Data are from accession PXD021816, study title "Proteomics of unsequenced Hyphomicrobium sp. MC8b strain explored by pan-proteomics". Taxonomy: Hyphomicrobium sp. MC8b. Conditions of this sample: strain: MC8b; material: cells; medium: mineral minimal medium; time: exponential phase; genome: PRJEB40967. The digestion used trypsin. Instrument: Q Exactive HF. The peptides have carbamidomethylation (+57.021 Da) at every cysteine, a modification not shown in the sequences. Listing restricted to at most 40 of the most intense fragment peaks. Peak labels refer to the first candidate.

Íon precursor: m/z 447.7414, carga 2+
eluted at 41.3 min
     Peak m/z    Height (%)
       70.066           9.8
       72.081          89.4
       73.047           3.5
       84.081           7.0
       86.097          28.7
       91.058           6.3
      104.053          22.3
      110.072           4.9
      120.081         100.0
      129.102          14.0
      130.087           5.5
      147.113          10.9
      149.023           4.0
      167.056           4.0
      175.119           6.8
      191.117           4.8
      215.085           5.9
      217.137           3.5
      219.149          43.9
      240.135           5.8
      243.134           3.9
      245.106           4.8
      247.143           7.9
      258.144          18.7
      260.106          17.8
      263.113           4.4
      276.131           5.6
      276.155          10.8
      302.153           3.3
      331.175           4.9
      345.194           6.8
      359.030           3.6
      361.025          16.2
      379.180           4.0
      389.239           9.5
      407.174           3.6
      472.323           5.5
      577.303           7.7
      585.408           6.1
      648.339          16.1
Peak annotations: 120.081 [Imm-F]; 72.081 [Imm-V]; 219.149 [a2]; 86.097 [Imm-L/I]; 104.053 [Imm-M]; 258.144 [y2-H2O]; 260.106 [AGM internal]; 648.339 [y6]; 129.102 [y1-H2O]; 147.113 [y1]; 276.155 [y2]; 389.239 [y3]; 247.143 [b2]; 577.303 [y5]; 84.081 [Imm-K-NH3]; 130.087 [y1-NH3]; 243.134 [IE internal]; 407.174 [FAGM internal]; 302.153 [GMI internal]
Leading candidate: VFAGMIEK 99%
Molecular formula: C41H67N9O11S; Calculated mass: 893.4681 Da; Share of listed intensity explained: 78%; Bond coverage: 5 of 7; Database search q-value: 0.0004